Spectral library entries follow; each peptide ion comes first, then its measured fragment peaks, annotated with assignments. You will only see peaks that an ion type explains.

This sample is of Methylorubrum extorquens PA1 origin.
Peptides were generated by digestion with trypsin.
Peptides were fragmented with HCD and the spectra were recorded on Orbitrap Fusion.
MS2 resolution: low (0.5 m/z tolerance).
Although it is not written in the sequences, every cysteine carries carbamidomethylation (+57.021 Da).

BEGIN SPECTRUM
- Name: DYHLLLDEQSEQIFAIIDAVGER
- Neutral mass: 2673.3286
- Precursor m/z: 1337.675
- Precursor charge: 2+
n | mz | relative abundance | Annotation
1 | 416.17 | 100 | b3
2 | 1329.03 | 94 | precursor-18^2
3 | 1214.74 | 53 | b10
4 | 1203.68 | 39 | y11
5 | 646.40 | 35 | y6
6 | 1280.39 | 35 | y22^2
7 | 529.10 | 30 | b4
8 | 755.46 | 28 | b6
9 | 1127.61 | 27 | b9
10 | 870.66 | 24 | b7
11 | 1090.50 | 23 | y10
12 | 759.51 | 20 | y7
13 | 852.32 | 17 | b7-18
14 | 872.62 | 17 | y8
END SPECTRUM
Confidence: 99%

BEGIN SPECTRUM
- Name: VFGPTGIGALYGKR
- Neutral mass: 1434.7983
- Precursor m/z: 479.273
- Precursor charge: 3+
n | mz | relative abundance | Annotation
1 | 120.10 | 100 | imm. F
2 | 764.56 | 83 | y7
3 | 595.55 | 73 | y12^2
4 | 219.15 | 61 | a2
5 | 669.23 | 33 | y13^2
6 | 765.58 | 28 | y7 13C
7 | 934.66 | 28 | y9
8 | 523.58 | 23 | y4
9 | 566.88 | 17 | y11^2
10 | 175.21 | 16 | y1
11 | 707.51 | 14 | y6
12 | 247.12 | 11 | b2
13 | 518.31 | 11 | y10^2
14 | 1035.59 | 9 | y10
15 | 877.63 | 8 | y8
16 | 303.23 | 8 | y2
17 | 229.15 | 7 | b2-18
18 | 383.00 | 7 | y7^2
19 | 365.61 | 7 | b8^2
20 | 360.26 | 7 | y3
END SPECTRUM
Confidence: 99%

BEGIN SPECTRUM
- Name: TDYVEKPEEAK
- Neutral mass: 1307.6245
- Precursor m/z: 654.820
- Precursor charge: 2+
n | mz | relative abundance | Annotation
1 | 546.91 | 100 | y9^2
2 | 830.49 | 89 | y7
3 | 136.06 | 82 | imm. Y
4 | 380.05 | 69 | b3
5 | 573.36 | 63 | y5
6 | 218.17 | 55 | y2
7 | 701.47 | 47 | y6
8 | 129.17 | 45 | y1-18
9 | 217.06 | 43 | b2
10 | 929.50 | 38 | y8
11 | 1092.69 | 31 | y9
12 | 645.86 | 31 | precursor-18^2
13 | 831.52 | 27 | y7 13C
14 | 479.20 | 27 | b4
15 | 147.13 | 24 | y1
16 | 381.04 | 22 | b3 13C
17 | 451.25 | 19 | a4
18 | 465.33 | 18 | y8^2
19 | 189.11 | 14 | a2
20 | 1091.64 | 13 | b9
21 | 329.28 | 12 | y3-18
22 | 347.22 | 12 | y3
23 | 1093.69 | 11 | y9 13C
24 | 287.20 | 10 | y5^2
25 | 574.33 | 10 | y5 13C
26 | 604.51 | 6 | y10^2
27 | 1207.55 | 6 | y10
END SPECTRUM
Confidence: 99%